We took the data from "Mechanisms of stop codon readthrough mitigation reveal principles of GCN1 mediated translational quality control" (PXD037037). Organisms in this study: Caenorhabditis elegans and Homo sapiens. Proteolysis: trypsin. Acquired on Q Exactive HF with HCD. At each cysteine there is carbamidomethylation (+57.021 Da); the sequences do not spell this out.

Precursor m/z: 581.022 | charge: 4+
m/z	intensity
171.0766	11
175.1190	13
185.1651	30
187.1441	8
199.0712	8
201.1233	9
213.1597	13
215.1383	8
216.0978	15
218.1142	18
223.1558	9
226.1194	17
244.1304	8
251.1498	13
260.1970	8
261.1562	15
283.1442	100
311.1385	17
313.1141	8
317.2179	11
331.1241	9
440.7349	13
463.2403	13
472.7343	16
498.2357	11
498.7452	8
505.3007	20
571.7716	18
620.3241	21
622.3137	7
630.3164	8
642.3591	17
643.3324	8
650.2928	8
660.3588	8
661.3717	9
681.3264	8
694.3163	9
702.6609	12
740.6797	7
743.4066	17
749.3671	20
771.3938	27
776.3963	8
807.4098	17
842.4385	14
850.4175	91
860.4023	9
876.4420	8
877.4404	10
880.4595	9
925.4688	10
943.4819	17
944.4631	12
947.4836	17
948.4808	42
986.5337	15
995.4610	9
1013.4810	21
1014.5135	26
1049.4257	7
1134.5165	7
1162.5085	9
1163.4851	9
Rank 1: TNDQDRDSQGFIHLQM(ox)GTNK
Match confidence: very likely, 90%
Other candidates: none found
Mods: oxidation on M16 | Calculated mass: 2320.0502 Da | Share of listed intensity explained: 19% | Bonds covered: 7 of 19 | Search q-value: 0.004 | From protein: Calponin-like protein OV9M (clik-1, Q23050) | Species: Caenorhabditis elegans
Ion assignments: {"199.07": "b2-NH3", "216.10": "b2", "244.13": "y2-NH3", "261.16": "y2", "313.11": "b3-H2O", "331.12": "b3", "440.73": "y8-CH4SO²⁺", "472.73": "y8²⁺", "622.31": "y11-H2O²⁺", "630.32": "y6-CH4SO", "694.32": "y6", "702.66": "y18³⁺", "740.68": "y19³⁺", "743.41": "y7-CH4SO", "807.41": "y7", "880.46": "y8-CH4SO", "944.46": "y8"}
Further peaks fit a co-eluting peptide: FYTEDSTGLK [z=2] - y2 260.20, b2 311.14, y3 317.22, y5 505.30, y6 620.32, y7 749.37, y8 850.42, y9 1013.48